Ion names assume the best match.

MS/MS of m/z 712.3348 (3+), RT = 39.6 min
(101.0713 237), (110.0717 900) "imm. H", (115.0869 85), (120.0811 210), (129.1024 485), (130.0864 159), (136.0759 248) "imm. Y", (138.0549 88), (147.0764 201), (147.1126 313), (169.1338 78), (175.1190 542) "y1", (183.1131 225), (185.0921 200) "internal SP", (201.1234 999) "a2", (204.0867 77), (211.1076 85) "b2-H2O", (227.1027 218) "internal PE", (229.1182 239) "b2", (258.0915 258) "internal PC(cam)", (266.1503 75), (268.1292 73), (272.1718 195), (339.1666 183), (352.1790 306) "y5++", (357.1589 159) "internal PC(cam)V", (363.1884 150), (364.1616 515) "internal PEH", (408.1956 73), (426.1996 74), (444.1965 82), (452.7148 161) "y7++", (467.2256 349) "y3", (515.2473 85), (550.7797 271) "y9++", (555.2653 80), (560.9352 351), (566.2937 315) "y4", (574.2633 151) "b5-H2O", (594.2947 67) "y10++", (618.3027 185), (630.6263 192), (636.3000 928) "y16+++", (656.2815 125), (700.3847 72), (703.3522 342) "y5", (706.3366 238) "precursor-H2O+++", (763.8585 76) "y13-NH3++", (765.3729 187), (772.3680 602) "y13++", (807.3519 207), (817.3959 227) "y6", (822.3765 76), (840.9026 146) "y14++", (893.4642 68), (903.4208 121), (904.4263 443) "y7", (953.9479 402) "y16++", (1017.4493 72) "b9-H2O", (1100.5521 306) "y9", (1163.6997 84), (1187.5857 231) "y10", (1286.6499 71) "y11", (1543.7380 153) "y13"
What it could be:
1. EVPEHPC(cam)VSPVSNHVYER | very high
Formula: C92H139N27O30S; Theoretical neutral mass: 2133.9902 Da; Precursor error: -3.6 ppm; Intensity explained: 68%; Bond coverage: 12 of 17

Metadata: Source species: Homo sapiens. The technique used to fragment the peptides was HCD.